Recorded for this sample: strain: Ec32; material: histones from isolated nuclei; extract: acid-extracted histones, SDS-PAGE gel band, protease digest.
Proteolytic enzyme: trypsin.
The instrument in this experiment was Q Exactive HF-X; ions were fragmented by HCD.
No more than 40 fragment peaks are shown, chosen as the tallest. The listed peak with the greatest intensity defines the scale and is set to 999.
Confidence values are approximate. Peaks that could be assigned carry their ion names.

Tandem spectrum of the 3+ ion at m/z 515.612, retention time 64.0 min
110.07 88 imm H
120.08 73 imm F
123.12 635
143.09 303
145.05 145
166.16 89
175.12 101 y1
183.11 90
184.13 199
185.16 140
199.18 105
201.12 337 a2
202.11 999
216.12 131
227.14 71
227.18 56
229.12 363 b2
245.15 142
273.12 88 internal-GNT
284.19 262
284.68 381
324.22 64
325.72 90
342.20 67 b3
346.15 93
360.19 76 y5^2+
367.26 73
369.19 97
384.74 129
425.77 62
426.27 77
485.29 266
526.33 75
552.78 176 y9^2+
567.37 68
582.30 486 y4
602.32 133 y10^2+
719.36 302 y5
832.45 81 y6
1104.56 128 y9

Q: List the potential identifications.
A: IDIVGNTIHPFYR
Conf.: very high